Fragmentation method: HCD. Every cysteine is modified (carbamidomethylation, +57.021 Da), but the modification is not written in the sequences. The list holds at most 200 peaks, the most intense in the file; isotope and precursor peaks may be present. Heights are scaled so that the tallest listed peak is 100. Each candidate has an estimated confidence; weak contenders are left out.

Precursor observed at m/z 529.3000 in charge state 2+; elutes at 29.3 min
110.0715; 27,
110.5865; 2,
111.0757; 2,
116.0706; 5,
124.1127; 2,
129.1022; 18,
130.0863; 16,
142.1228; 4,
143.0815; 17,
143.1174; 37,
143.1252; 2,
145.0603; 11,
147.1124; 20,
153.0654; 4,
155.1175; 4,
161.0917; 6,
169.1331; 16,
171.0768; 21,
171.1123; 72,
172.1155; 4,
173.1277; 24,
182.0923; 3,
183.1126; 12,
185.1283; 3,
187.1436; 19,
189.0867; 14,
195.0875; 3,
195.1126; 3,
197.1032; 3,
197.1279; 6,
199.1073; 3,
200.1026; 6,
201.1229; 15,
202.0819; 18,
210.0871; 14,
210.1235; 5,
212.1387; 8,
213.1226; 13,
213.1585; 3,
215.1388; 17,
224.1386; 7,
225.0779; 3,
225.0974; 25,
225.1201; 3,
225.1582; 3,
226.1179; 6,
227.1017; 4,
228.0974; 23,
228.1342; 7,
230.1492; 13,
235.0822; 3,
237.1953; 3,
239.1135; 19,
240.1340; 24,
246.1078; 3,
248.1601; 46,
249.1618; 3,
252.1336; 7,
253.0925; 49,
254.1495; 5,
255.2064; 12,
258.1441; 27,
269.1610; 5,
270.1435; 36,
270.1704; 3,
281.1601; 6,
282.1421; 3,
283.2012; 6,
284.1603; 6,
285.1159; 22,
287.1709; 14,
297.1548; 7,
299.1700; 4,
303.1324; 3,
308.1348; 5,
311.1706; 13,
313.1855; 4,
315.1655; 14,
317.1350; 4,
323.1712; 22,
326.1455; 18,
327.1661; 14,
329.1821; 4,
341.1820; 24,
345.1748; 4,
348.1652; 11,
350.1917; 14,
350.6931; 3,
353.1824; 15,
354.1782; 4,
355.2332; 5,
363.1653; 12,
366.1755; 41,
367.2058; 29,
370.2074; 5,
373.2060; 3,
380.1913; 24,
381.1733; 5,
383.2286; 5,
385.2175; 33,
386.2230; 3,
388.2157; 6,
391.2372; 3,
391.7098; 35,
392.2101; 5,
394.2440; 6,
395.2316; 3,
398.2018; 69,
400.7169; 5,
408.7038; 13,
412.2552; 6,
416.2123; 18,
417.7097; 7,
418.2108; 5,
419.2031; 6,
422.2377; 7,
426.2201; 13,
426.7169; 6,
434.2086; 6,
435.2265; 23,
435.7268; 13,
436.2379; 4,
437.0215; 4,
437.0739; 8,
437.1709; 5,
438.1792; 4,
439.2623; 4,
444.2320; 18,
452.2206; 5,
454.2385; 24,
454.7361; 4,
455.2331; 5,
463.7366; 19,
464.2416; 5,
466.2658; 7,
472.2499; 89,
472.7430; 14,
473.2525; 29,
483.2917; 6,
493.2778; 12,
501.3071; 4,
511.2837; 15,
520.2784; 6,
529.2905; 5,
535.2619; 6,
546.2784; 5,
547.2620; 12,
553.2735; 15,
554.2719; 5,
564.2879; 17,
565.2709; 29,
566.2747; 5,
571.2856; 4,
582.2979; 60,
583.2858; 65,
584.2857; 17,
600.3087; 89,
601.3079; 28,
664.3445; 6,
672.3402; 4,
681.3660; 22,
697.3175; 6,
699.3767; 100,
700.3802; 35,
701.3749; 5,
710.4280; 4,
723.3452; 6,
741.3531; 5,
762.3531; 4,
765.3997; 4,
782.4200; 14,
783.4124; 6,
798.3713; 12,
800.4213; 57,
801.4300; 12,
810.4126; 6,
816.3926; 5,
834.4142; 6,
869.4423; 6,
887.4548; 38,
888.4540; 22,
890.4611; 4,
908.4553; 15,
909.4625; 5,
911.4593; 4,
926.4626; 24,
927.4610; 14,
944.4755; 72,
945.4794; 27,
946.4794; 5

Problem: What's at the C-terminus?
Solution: Lysine (K).

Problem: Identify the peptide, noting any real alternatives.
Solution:
1) LGSTVKSHTK: 0.99

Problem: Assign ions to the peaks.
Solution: 110.07 imm(H), 111.08 imm(H) isotope, 129.10 y1-H2O, 130.09 y1-NH3, 143.12 a2, 147.11 y1, 171.11 b2, 172.12 b2 isotope, 228.10 internal-GST-H2O, 230.15 a3, 240.13 b3-H2O, 246.11 internal-GST, 248.16 y2, 249.16 y2 isotope, 258.14 b3, 308.13 internal-SHT-H2O, 326.15 internal-SHT, 341.18 b4-H2O, 345.17 internal-GSTV, 367.21 y3-H2O, 385.22 y3, 386.22 y3 isotope, 454.24 y4-H2O, 472.25 y4, 473.25 y4 isotope

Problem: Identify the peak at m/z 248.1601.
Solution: The signal at m/z 248.1601 corresponds to y2, namely the last 2 residues (TK), charge 1+.

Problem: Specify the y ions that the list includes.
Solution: y1, y2, y3 and y4.

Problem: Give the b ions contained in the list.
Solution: b2 and b3.

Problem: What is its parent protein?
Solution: Guanylate-binding protein 2 (GBP2, P32456), residues 67 to 76; the same sequence is also encoded elsewhere (other genes: 1).